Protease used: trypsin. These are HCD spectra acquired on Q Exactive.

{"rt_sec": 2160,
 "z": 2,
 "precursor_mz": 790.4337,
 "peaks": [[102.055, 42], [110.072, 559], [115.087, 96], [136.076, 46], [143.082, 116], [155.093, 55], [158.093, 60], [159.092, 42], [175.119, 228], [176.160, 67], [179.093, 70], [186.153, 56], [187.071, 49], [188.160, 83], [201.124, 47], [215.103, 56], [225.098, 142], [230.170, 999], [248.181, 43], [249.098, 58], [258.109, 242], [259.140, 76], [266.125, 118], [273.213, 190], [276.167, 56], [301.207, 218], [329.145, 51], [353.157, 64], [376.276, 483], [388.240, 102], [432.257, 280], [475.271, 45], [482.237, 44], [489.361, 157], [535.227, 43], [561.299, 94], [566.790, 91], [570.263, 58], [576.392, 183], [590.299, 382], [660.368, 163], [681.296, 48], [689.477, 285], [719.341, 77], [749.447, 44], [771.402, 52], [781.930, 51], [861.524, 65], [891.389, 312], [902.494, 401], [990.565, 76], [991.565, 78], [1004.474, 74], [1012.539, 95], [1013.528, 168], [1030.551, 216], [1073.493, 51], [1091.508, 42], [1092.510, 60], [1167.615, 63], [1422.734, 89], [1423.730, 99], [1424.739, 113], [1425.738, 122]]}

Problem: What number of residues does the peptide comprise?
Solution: The peptide is 11 residues long.

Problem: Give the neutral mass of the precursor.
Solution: 1578.853 Da, which is the difference m/z − 1.00728 multiplied by 2.

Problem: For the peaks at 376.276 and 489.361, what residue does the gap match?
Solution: The peaks are 113.085 apart, matching leucine or isoleucine (L/I) with residue mass 113.084.

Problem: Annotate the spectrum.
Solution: 376.276 -> y1 +K(tmt) | 489.361 -> y2 +L | 576.392 -> y3 +S | 689.477 -> y4 +L | 861.524 -> y6 +GD | 990.565 -> y7 +E | 301.207 -> b1 +(tmt)-A | 388.240 -> b2 +S | 475.271 -> b3 +S | 590.299 -> b4 +D | 719.341 -> b5 +E | 891.389 -> b7 +GD | 1004.474 -> b8 +L | 1091.508 -> b9 +S | 1073.493 -> b9-H2O | 273.213 -> a1 | 102.055 -> imm(E) | 230.170 -> cleaved tag | 991.565 -> y7 isotope

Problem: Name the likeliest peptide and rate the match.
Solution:
1. (tmt)-ASSDEGDLSLK(tmt) (99%)

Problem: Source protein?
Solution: Myosin XVIIIb (Myo18b, E9PV66), residues 2334 to 2344.

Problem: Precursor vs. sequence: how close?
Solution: We calculate m/z 790.4326, so the error is +1.4 ppm.

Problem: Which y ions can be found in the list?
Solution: y1, y2, y3, y4, y6 and y7.

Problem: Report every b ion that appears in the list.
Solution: b1, b2, b3, b4, b5, b7, b8 and b9.